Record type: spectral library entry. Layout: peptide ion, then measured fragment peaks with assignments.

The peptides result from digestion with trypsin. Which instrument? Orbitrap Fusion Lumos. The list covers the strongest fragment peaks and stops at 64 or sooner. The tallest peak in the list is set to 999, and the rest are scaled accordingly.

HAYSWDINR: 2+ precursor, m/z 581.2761
(110.07 668) <H immonium>;(136.08 15) <Y immonium>;(136.09 36);(138.07 29);(158.09 13) <y1-NH3>;(159.09 17) <W immonium>;(164.08 36);(166.06 17);(175.12 92) <y1>;(181.11 384) <a2>;
(192.08 22);(207.11 14);(209.10 695) <b2>;(255.11 14);(272.13 46) <y2-NH3>;(289.16 30) <y2>;(302.11 11) <internal WD>;(354.16 217) <b3-H2O>;(372.17 72) <b3>;(385.22 24) <y3-NH3>;
(389.14 35) <internal SWD>;(402.25 273) <y3>;(441.19 25) <b4-H2O>;(459.20 19) <b4>;(500.25 21) <y4-NH3>;(517.27 61) <y4>;(552.21 37) <internal YSWD>;(623.25 14);(645.27 12) <b5>;(686.33 12) <y5-NH3>;
(703.35 86) <y5>;(742.29 21) <b6-H2O>;(760.30 60) <b6>;(773.36 19) <y6-NH3>;(790.38 335) <y6>;(935.44 21) <y7-H2O>;(936.43 32) <y7-NH3>;(937.42 11);(953.45 999) <y7>;(1006.46 41) <y8-H2O>;
(1024.48 712) <y8>;(1125.52 16);(1143.53 137);(1161.54 348) <precursor>
Estimated confidence: 99%